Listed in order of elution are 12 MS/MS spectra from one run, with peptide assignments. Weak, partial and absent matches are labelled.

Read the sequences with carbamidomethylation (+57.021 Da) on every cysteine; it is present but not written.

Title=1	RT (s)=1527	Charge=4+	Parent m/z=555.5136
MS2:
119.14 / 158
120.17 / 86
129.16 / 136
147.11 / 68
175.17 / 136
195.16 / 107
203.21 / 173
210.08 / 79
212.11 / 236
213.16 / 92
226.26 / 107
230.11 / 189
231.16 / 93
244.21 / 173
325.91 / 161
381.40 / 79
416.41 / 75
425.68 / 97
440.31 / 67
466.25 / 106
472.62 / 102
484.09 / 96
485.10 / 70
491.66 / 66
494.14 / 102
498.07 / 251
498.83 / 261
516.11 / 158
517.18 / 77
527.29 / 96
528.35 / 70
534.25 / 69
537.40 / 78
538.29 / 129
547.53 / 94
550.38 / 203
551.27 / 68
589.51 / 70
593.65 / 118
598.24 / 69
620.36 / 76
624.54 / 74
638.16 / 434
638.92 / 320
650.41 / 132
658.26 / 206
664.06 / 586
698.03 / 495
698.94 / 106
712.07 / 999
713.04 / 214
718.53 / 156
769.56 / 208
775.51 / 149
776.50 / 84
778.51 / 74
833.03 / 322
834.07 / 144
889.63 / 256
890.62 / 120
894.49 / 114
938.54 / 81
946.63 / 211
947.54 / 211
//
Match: TQPN(deam)LDNCPFHDQ(deam)PHLKR - 65%; TQ(deam)PNLDNCPFHDQ(deam)PHLKR - 15%; TQPNLDN(deam)CPFHDQ(deam)PHLKR - 15%
Localization is not certain.
Precursor neutral mass: 2218.025 Da
Identified fragments (first sequence):
175.17 y1+
416.41 y3+
650.41 y5+
325.91 y5++
894.49 y7+
638.16 y10++
718.53 y11++
775.51 y12++
833.03 y13++
889.63 y14++
230.11 b2+
212.11 b2-H2O+
537.40 b5-H2O+
538.29 b5-NH3+
712.07 b12-H2O++
527.29 a5+

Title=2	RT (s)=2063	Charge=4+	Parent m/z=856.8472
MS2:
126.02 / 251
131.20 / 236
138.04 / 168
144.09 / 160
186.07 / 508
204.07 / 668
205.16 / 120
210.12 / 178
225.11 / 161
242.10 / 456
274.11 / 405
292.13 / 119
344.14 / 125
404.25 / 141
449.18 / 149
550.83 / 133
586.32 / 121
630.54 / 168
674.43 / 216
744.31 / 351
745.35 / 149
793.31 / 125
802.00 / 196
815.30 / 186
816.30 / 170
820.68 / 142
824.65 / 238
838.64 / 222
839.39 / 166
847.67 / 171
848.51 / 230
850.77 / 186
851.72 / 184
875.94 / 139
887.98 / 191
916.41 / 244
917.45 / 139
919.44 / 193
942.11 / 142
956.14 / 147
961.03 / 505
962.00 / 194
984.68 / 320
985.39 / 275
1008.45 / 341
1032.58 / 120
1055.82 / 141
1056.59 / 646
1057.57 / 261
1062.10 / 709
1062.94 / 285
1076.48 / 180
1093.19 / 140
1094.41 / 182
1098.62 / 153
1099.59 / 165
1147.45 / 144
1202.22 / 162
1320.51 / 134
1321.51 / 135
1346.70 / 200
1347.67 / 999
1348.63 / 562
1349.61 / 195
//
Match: IQCAAGYEQSEHNVCQ(deam)DIDECTAGTHNCR - 75%; IQCAAGYEQSEHN(deam)VCQDIDECTAGTHNCR - 10%
Localization is not certain.
Precursor neutral mass: 3423.360 Da
Identified fragments (first sequence):
449.18 y3+
586.32 y4+
344.14 y5++
744.31 y6+
815.30 y7+
916.41 y8+
1076.48 y9+
1320.51 y11+
919.44 y15++
1094.41 y18++
887.98 y22+++
961.03 y24+++
984.68 y25+++
1008.45 y26+++
1062.10 y27+++
242.10 b2+
225.11 b2-NH3+ or y3++
745.35 y6+ M+1
917.45 y8+ M+1
1321.51 y11+ M+1

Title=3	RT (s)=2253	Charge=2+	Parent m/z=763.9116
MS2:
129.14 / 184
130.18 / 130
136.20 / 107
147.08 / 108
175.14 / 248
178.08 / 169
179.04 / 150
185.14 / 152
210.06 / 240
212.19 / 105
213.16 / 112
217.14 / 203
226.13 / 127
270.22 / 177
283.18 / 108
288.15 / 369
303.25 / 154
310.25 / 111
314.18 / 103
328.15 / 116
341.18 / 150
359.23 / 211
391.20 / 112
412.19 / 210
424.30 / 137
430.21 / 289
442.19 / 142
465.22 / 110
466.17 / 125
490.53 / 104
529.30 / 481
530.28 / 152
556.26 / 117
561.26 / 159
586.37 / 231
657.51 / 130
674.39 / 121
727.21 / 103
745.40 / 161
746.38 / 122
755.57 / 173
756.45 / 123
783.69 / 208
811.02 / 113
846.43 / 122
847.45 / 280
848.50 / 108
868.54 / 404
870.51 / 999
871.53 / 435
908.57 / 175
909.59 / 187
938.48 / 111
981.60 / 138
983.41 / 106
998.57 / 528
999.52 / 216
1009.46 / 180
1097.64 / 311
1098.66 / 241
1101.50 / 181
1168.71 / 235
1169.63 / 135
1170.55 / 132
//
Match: SEAAAVQPVIGISQ(deam)R - 90%
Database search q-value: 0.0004
Precursor neutral mass: 1525.809 Da
Order not shown by the fragments: S1-E2, P8-V9, G11-I12, S13-Q14
Identified fragments:
175.14 y1+
391.20 y3+
561.26 y5+
674.39 y6+
870.51 y8+
998.57 y9+
1097.64 y10+
1168.71 y11+
217.14 b2+
288.15 b3+
359.23 b4+
430.21 b5+
529.30 b6+
981.60 y9-NH3+
270.22 b3-H2O+
341.18 b4-H2O+
412.19 b5-H2O+
530.28 b6+ M+1
871.53 y8+ M+1
999.52 y9+ M+1
1098.66 y10+ M+1
1169.63 y11+ M+1

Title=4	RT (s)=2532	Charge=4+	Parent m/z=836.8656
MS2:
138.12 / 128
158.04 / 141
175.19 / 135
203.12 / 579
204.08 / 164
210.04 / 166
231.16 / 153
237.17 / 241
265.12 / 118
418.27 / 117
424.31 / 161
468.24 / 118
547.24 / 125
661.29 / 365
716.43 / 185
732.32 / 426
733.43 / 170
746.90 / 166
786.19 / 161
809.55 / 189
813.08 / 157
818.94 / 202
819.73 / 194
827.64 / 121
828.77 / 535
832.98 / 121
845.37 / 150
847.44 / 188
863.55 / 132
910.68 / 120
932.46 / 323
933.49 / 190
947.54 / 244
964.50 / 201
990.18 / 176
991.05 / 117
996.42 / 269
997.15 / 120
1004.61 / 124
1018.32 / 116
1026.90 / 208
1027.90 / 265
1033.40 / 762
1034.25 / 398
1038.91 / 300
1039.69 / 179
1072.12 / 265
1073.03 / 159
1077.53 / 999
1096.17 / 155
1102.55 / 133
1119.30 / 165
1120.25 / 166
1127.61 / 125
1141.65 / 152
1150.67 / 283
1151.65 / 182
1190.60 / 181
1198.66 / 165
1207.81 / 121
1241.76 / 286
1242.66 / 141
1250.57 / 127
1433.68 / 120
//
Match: MVQEQ(deam)CCHSQLEELHCATGISLANEQDR - 30%; MVQEQCCHSQ(deam)LEELHCATGISLANEQDR - 25%; MVQ(deam)EQCCHSQLEELHCATGISLANEQDR - 25%
Localization is not certain.
Precursor neutral mass: 3343.433 Da
Identified fragments (first sequence):
175.19 y1+
418.27 y3+
547.24 y4+
661.29 y5+
732.32 y6+
845.37 y7+
932.46 y8+
1102.55 y10+
996.42 y25+++
1038.91 y26+++
231.16 b2+
1150.67 b19++
1250.57 b21++
158.04 y1-NH3+
1026.90 b16-H2O++
1141.65 b19-H2O++
1241.76 b21-H2O++
203.12 a2+
733.43 y6+ M+1
933.49 y8+ M+1

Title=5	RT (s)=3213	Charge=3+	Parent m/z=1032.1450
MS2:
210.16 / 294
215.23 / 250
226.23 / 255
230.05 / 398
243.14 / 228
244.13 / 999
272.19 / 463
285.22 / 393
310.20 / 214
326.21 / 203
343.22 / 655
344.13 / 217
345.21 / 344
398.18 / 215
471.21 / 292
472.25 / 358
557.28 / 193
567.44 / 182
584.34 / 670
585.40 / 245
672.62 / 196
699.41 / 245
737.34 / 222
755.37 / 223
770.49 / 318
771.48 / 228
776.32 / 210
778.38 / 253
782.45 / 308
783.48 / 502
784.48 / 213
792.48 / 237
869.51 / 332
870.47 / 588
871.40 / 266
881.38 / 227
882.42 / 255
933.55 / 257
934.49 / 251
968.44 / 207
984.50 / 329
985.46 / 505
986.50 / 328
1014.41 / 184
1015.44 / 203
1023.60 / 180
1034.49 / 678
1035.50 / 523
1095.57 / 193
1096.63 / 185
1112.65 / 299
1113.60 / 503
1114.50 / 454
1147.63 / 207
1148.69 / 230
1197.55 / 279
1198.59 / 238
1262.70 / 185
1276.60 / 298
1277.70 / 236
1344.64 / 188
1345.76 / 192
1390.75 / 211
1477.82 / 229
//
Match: FHLGEPEASTQFMTQNYQDSPTLQ(deam)APR - 98%
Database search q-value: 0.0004
Precursor neutral mass: 3093.413 Da
Order not shown by the fragments: F1-H2, G4-E5, P6-A8, T10-Q11, M13-Q15, P21-T22, P26-R27
Identified fragments:
272.19 y2+
343.22 y3+
472.25 y4+
585.40 y5+
783.48 y7+
870.47 y8+
985.46 y9+
1113.60 y10+
557.28 y10++
1276.60 y11+
1390.75 y12+
285.22 b2+
398.18 b3+
584.34 b5+
881.38 b8+
968.44 b9+
1197.55 b11+
1344.64 b12+
326.21 y3-NH3+
1095.57 y10-H2O+
1147.63 b20-H2O++
784.48 y7+ M+1
871.40 y8+ M+1
986.50 y9+ M+1
1198.59 b11+ M+1
1277.70 y11+ M+1
1345.76 b12+ M+1

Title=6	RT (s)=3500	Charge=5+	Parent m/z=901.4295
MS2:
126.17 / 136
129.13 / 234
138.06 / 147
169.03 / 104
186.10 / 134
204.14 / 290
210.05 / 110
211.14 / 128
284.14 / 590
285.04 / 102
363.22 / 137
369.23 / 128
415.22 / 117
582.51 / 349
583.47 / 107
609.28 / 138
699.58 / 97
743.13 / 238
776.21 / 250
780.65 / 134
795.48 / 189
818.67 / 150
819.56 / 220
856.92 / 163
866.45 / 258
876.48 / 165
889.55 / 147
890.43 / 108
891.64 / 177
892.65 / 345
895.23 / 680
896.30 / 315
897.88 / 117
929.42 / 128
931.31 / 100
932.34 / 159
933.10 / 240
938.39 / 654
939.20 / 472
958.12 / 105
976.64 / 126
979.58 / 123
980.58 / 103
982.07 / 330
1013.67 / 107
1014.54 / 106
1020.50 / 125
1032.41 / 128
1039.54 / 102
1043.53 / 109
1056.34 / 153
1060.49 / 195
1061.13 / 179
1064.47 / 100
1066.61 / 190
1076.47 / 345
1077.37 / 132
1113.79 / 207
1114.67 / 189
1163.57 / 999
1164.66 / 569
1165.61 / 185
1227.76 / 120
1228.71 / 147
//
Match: LKECCEKPLLEKSHCIAEVENDEMPADLPSLAADFVESK with an M+1 precursor - 60%; LKECCEKPLLEKSHCIAEVEN(deam)DEMPADLPSLAADFVESK - 20%
Either deamidation, or the instrument picked a heavier isotope.
Precursor neutral mass: 4502.111 Da (M+1 peak)
Identified fragments (first sequence):
363.22 y3+
609.28 y5+
795.48 y7+
866.45 y8+
979.58 y9+
1066.61 y10+
1163.57 y11+
582.51 y11++
780.65 y15++
186.10 b3++
1013.67 b16++
1113.79 b18++
1227.76 b20++
895.23 b22+++
938.39 b23+++
982.07 b24+++
1076.47 b27+++
129.13 y1-H2O+
897.88 parent-H2O^5
1164.66 y11+ M+1

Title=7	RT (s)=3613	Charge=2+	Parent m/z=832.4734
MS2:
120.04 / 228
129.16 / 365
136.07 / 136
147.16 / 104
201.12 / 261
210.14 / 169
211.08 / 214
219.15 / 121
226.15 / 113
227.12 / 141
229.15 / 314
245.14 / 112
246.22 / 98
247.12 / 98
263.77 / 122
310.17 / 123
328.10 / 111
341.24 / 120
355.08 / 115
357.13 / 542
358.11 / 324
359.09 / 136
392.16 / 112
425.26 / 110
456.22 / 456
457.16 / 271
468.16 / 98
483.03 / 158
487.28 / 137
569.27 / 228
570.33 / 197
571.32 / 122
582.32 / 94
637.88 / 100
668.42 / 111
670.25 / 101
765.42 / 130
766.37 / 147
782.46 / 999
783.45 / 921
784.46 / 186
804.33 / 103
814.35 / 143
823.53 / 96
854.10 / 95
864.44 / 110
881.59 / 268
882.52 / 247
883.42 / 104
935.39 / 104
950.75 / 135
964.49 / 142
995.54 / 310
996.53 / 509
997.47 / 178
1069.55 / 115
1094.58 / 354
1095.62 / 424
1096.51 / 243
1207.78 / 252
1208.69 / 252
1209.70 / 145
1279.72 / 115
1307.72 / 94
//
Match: DIQVIVN(deam)VPPTIQAR - 75%; DIQVIVNVPPTIQ(deam)AR - 15%
Localization is not certain.
Precursor neutral mass: 1662.932 Da
Identified fragments (first sequence):
487.28 y4+
782.46 y7+
881.59 y8+
996.53 y9+
1095.62 y10+
1208.69 y11+
1307.72 y12+
229.15 b2+
357.13 b3+
456.22 b4+
569.27 b5+
668.42 b6+
211.08 b2-H2O+
766.37 b7-NH3+
864.44 b8-H2O+
201.12 a2+
765.42 b7-H2O+ or y7-NH3+
823.53 parent-H2O++
997.47 y9+ M+1
1096.51 y10+ M+1
1209.70 y11+ M+1

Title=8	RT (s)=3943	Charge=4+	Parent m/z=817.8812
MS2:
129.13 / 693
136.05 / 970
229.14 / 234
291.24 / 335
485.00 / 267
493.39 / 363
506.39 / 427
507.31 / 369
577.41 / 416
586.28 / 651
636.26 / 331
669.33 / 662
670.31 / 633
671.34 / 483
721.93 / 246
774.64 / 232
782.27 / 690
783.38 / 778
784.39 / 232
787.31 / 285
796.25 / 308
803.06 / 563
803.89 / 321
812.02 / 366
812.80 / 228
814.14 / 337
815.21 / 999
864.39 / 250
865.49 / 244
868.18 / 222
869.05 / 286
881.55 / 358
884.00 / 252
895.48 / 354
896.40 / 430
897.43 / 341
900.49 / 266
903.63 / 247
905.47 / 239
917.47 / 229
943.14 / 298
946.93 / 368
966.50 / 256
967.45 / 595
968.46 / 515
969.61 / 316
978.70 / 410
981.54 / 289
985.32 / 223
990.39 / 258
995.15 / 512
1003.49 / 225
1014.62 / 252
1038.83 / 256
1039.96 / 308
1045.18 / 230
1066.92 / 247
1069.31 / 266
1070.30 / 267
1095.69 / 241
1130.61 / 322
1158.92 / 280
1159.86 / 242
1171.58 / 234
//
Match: SPHWGSTYSVSVVETDYDQYALLYSQ(deam)GSK - 50%; SPHWGSTYSVSVVETDYDQYALLYSQGSK with an M+1 precursor - 30%; SPHWGSTYSVSVVETDYDQ(deam)YALLYSQGSK - 5%
Precursor neutral mass: 3267.496 Da
Identified fragments (first sequence):
291.24 y3+
783.38 y7+
896.40 y8+
967.45 y9+
1130.61 y10+
1003.49 b9+
1070.30 b19++
129.13 y1-H2O+
985.32 b9-H2O+
1171.58 b11-H2O+
136.05 immonium Y
784.39 y7+ M+1

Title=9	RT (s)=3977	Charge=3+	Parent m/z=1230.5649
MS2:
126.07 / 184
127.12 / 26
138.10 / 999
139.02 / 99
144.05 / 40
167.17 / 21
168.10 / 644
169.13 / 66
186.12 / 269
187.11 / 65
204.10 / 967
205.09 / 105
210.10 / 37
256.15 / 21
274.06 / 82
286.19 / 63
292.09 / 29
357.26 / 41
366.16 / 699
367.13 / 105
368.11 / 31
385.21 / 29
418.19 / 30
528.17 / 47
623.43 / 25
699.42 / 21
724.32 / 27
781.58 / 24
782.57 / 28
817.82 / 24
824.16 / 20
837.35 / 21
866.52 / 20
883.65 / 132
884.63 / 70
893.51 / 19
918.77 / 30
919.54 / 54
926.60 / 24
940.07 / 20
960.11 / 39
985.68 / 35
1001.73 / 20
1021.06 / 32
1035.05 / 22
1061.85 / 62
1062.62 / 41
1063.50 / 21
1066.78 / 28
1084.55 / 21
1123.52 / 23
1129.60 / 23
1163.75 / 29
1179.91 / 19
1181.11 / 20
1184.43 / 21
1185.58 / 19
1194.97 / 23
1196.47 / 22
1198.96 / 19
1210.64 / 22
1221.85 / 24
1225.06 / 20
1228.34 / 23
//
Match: YQVAGAEYWDNNDHRDYSLTCRNHALHMPR - 25%; ELDLQN(deam)GSLEEDSVVHSVENDSQNMMESLSPKK - 5%
Precursor neutral mass: 3688.673 Da
Identified fragments (first sequence):
724.32 y6+
292.09 b2+
385.21 y3-H2O+
274.06 b2-H2O+

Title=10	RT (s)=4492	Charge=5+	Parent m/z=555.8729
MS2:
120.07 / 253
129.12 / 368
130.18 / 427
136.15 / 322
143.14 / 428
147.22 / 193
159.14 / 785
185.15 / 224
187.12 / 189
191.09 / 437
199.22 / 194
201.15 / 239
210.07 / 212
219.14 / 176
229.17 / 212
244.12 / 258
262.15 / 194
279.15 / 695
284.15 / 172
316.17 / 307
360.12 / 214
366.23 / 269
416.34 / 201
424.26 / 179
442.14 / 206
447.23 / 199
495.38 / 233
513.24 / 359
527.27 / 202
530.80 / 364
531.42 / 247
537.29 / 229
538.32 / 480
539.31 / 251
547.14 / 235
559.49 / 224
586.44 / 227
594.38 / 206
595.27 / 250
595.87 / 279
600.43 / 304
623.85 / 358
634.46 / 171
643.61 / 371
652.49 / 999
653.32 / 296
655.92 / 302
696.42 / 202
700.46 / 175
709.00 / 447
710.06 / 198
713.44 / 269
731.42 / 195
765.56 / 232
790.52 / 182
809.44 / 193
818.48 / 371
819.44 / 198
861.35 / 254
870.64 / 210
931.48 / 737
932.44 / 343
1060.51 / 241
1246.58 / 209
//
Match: SMGGKEDLIWELLNQ(deam)AQ(deam)EHFGKDK - 85%; SMGGKEDLIWELLN(deam)QAQ(deam)EHFGKDK - 10%
Localization is not certain.
Precursor neutral mass: 2774.328 Da
Order not shown by the fragments: S1-M2, G3-L8, Q17-E18, G21-K22
Identified fragments (first sequence):
147.22 y1+
262.15 y2+
447.23 y4+
594.38 y5+
731.42 y6+
366.23 y6++
495.38 y8++
1060.51 y9+
530.80 y9++
595.27 y10++
652.49 y11++
709.00 y12++
765.56 y13++
219.14 b2+
818.48 b8+
931.48 b9+
559.49 b10++
1246.58 b11+
623.85 b11++
129.12 y1-H2O+
244.12 y2-H2O+
713.44 y6-H2O+
201.15 b2-H2O+
191.09 a2+
120.07 immonium F
159.14 immonium W
819.44 b8+ M+1
932.44 b9+ M+1

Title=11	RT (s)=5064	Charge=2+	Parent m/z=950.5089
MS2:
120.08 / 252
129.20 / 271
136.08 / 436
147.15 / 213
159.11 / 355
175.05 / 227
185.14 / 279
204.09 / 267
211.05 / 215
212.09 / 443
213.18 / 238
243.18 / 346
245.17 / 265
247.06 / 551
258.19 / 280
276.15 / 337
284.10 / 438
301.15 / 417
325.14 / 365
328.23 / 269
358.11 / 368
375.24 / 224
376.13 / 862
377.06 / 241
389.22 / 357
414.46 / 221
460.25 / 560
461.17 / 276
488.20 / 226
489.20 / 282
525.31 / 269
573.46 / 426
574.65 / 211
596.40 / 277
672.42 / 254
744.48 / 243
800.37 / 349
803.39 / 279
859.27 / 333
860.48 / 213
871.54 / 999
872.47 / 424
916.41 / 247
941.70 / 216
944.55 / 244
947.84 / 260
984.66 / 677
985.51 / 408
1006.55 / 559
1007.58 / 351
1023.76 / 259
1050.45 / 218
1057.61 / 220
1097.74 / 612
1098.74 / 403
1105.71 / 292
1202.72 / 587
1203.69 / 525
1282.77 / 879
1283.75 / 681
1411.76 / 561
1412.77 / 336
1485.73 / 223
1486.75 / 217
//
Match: MDQ(deam)LEGQLLAQVLALEK - 90%; MDQLEGQ(deam)LLAQVLALEK - 5%
Localization is not certain.
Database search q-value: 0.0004
Precursor neutral mass: 1899.003 Da
Order not shown by the fragments: M1-D2, G6-Q7
Identified fragments (first sequence):
147.15 y1+
276.15 y2+
389.22 y3+
460.25 y4+
573.46 y5+
672.42 y6+
800.37 y7+
871.54 y8+
984.66 y9+
1097.74 y10+
1282.77 y12+
1411.76 y13+
247.06 b2+
376.13 b3+
489.20 b4+
803.39 b7+
916.41 b8+
129.20 y1-H2O+
258.19 y2-H2O+
358.11 b3-H2O+
941.70 parent-H2O++
377.06 b3+ M+1
574.65 y5+ M+1
872.47 y8+ M+1
985.51 y9+ M+1
1098.74 y10+ M+1
1283.75 y12+ M+1
1412.77 y13+ M+1

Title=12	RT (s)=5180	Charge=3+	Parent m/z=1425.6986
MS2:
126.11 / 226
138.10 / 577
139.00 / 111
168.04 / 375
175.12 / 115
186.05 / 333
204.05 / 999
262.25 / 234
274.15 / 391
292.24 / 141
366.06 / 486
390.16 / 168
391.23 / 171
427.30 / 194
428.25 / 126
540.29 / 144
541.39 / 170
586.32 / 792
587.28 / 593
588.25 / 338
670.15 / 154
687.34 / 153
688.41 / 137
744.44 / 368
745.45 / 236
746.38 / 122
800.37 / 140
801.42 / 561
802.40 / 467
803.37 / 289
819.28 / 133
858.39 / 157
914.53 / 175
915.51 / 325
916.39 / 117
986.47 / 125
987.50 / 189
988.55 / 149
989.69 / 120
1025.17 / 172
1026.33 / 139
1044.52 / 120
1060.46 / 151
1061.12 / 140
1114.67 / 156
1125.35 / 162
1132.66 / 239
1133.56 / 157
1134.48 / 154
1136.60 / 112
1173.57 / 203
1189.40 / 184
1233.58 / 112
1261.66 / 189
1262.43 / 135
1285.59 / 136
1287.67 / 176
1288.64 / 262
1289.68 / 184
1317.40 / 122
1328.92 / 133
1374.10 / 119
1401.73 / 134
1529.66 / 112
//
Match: QGQ(deam)IIYNWQGAQSTQDEVAASAILTAQLDEELGGTPVQ(deam)SR - 80%
Precursor neutral mass: 4274.074 Da
Identified fragments:
175.12 y1+
262.25 y2+
391.23 y3+
587.28 y5+
688.41 y6+
802.40 y8+
915.51 y9+
1044.52 y10+
1173.57 y11+
1288.64 y12+
1401.73 y13+
1529.66 y14+
1114.67 y22++
186.05 b2+
541.39 b5+
1132.66 b9+
1287.67 b24++
1374.10 b26++
168.04 b2-H2O+
687.34 b6-NH3+
800.37 b7-H2O+
986.47 b8-H2O+
987.50 b8-NH3+
803.37 y8+ M+1
916.39 y9+ M+1
988.55 b8-NH3+ M+1
1133.56 b9+ M+1
1289.68 y12+ M+1

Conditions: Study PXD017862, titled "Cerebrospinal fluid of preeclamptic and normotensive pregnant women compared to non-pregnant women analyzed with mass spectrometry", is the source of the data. The analysed material came from Homo sapiens. Protein cleavage by trypsin. The instrument was Orbitrap Fusion Lumos, and the fragmentation method was HCD. Fragment m/z values are accurate only to about 0.5.